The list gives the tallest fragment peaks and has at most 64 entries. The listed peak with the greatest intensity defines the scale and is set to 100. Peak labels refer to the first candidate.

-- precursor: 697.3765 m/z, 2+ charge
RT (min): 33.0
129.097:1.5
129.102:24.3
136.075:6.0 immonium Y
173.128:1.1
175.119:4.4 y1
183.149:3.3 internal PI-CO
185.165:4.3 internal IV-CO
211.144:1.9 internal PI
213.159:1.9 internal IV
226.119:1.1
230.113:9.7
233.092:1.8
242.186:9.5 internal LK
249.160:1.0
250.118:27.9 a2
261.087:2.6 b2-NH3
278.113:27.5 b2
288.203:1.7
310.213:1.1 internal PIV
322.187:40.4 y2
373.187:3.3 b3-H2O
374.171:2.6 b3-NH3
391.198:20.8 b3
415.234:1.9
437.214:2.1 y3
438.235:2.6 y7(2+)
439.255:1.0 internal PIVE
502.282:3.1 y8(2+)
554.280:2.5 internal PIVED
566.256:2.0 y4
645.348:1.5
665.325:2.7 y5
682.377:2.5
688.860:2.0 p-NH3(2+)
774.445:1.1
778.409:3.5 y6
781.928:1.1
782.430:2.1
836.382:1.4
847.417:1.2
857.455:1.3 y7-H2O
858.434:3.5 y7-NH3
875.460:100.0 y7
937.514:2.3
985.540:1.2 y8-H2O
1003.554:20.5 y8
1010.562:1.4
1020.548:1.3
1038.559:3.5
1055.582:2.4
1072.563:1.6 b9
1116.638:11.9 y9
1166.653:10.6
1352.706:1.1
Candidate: NYLKPIVEDFR 99%
Chemical formula: C65H100N16O18
Precursor mass error: -1.2 ppm
Share of listed intensity explained: 80%
From protein: Uncharacterized protein (Fjoh_2067, A5FI73)
Protein's organism: Flavobacterium johnsoniae
Measured neutral mass: 1392.738 Da
Residues whose order the peaks leave open: N1-Y2

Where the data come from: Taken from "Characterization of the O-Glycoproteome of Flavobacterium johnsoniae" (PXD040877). Species sampled: Flavobacterium johnsoniae UW101. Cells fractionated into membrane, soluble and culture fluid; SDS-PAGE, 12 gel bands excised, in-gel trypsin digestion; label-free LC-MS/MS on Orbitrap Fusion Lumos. Sample conditions: strain: UW101; extract: SDS-PAGE gel bands, trypsin digest. Peptides were produced with trypsin as the protease. Acquisition instrument: Orbitrap Fusion Lumos.